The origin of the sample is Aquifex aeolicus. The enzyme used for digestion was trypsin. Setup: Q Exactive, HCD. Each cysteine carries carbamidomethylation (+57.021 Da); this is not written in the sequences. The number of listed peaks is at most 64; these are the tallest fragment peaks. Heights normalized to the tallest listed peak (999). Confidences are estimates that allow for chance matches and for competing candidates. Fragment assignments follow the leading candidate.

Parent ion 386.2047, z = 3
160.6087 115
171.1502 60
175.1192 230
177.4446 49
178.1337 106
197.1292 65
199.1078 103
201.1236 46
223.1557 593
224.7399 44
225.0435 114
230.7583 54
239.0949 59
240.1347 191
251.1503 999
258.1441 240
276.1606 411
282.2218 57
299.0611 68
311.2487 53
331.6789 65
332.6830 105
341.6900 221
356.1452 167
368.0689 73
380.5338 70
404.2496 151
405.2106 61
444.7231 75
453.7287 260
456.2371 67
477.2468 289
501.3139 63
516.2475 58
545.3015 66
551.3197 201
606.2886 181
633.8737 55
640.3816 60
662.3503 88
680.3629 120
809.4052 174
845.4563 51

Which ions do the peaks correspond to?
y3 (404.25), y4 (551.32), y5 (680.36), y6 (809.41), y6 2+ (405.21), y7 2+ (453.73), b2 (251.15), b4 (477.25), b5 (606.29), y2-H2O (258.14), y5-H2O (662.35), y5-H2O 2+ (331.68), y7-H2O 2+ (444.72), a2 (223.16), p-NH3 3+ (380.53), internal PEE (356.15)

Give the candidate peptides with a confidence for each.
1) HLPEEFKEK 99%